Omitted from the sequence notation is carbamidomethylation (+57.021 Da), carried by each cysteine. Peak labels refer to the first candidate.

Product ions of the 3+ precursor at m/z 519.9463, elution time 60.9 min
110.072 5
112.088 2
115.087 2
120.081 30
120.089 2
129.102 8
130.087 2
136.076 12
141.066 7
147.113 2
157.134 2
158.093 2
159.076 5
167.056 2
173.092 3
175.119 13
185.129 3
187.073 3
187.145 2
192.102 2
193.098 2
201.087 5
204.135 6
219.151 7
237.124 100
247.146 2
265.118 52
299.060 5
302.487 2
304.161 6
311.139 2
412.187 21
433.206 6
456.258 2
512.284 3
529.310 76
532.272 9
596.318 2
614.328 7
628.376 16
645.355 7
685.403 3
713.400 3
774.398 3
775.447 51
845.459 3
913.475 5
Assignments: {"112.09": "R-NH3 immonium", "158.09": "y1-NH3", "175.12": "y1", "304.16": "y2", "433.21": "y3", "456.26": "b4", "532.27": "y4", "596.32": "b6-H2O", "614.33": "b6", "645.36": "y5", "685.40": "a7", "713.40": "b7", "774.40": "y6", "913.48": "b9"}
Candidates, best first: {"ARIDASVAELVEER": "90%"}
Mods: none
Elemental formula: C65H112N20O24
Calculated mass: 1556.8158 Da
Explained intensity: 13%
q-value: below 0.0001
Neutral mass: 1556.817 Da
Order not shown by the fragments: A1-D4, A5-S6
Looks chimeric with: TYFVPSLGR (2+, m/z 520.28): b2 265.12, b3 412.19, y5 529.31, y6 628.38, y7 775.45

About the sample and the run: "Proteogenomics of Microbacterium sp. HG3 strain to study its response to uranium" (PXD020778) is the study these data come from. Origin (species): Microbacterium sp. Proteins were separated by SDS-PAGE, gel bands were excised and digested with trypsin, and peptides were analysed by nanoLC-MS/MS with a 180-min gradient on a Q Exactive HF. Sample conditions: strain: HG3. The peptides come from proteins digested with trypsin. What were the spectra measured on? Q Exactive HF.